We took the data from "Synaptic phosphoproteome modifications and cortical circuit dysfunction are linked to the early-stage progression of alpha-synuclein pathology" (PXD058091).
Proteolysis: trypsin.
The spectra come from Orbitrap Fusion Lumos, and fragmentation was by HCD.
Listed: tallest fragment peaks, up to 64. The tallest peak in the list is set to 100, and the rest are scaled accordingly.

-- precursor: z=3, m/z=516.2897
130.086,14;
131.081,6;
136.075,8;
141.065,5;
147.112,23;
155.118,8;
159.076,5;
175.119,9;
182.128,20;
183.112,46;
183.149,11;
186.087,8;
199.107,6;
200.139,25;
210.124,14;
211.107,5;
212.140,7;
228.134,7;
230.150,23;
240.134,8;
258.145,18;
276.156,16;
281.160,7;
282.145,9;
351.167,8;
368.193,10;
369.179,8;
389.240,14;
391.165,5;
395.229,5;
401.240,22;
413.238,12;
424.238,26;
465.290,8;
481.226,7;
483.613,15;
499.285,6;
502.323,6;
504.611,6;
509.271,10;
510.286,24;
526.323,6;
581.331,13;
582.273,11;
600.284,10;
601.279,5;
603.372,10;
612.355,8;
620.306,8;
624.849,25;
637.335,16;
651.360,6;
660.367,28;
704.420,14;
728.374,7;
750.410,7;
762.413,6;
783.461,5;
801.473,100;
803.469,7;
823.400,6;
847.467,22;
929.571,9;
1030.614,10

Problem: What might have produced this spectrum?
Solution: QVASMTKPTTIIEK (confidence 0.99)

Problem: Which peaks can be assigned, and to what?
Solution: y7+ at 801.473, y12++ at 660.367, a2+ at 200.139, y11++ at 624.849, p-H2O+++ at 510.286, TK internal at 230.150, y1+ at 147.112, y7++ at 401.240, y2-H2O+ at 258.145, y2+ at 276.156, y3+ at 389.240, y6+ at 704.420, y1-NH3+ at 130.086, b2-H2O+ at 210.124, y10++ at 581.331, PTTI internal at 413.238, y9+ at 1030.614, b4-H2O+ at 368.193, b6-H2O+ at 600.284, y5+ at 603.372, b3-NH3+ at 282.145, y8+ at 929.571, b4-NH3+ at 369.179, y8++ at 465.290, TK-H2O internal at 212.140, b7-H2O+ at 728.374, b2+ at 228.134, b3-H2O+ at 281.160, PT internal at 199.107, y4+ at 502.323, y12-H2O++ at 651.360, PTTII internal at 526.323, AS-CO internal at 131.081, ASMT internal at 391.165, b2-NH3+ at 211.107, AS internal at 159.076, AS-H2O internal at 141.065, y7-H2O+ at 783.461